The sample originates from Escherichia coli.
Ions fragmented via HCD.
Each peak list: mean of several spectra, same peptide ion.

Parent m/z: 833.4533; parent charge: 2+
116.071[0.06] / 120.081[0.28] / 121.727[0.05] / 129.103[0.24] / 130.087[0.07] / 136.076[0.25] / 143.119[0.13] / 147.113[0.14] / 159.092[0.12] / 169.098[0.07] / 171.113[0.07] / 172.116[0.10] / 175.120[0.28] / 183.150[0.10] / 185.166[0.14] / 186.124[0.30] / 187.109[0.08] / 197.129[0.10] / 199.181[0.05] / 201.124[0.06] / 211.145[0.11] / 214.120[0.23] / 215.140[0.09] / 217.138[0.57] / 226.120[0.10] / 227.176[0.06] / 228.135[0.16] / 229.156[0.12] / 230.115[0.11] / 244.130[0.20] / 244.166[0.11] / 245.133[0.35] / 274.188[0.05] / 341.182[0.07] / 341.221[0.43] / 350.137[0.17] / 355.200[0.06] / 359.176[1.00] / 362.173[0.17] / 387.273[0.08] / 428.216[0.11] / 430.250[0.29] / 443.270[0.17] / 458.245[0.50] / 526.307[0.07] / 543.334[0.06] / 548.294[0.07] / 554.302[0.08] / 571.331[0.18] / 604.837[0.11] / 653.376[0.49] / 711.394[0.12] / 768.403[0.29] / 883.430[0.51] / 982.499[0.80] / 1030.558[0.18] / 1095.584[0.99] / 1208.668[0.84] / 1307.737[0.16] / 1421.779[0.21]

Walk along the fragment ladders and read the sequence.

Precursor m/z 833.4533 at 2+ works out to 1664.892 Da neutral mass.

y ladder, read from the C-terminal end, beginning with water plus a proton (19.018):
y1 175.120: +156.102 = R
y2 274.188: +99.068 = V
y3 387.273: +113.085 = L/I
y5 653.376: +266.103 = a gap, perhaps E + H
y6 768.403: +115.027 = D
y7 883.430: +115.027 = D
y8 982.499: +99.069 = V
y9 1095.584: +113.085 = L/I
y10 1208.668: +113.084 = L/I
y11 1307.737: +99.069 = V
y12 1421.779: +114.042 = N
Last y -> MH+ (whole peptide): 244.12 = a gap, perhaps F + P, or L/I + M

From the N-terminus, the b series, with one proton (1.007) as its origin:
b2 245.133: +244.126 = a gap, perhaps F + P, or L/I + M
b3 359.176: +114.043 = N
b4 458.245: +99.069 = V
b5 571.331: +113.086 = L/I

Putting the steps together: <gap 244.126>NVLLVDD<gap 266.103>LVR. This is not a full sequence. Mass does not tell L from I, so L stands for either.

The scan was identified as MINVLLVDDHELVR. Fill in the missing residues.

MI accounts for the 244.126 gap (calc. 244.125).
HE accounts for the 266.103 gap (calc. 266.102).
The whole peptide comes to 1664.892 Da, against 1664.892 measured.

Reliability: 99%
Peak identities:
y1 175.120
int NV-CO 186.124
int LL-CO 199.181
int NV 214.120
a2 217.138
int LL 227.176
int IN 228.135
b2 245.133
y2 274.188
b3 359.176
y3 387.273
a4 430.250
b4 458.245
a5 543.334
y9^2 548.294
b5-NH3 554.302
b5 571.331
y10^2 604.837
y5 653.376
y12^2 711.394
y6 768.403
y7 883.430
y8 982.499
y9 1095.584
y10 1208.668
y11 1307.737
y12 1421.779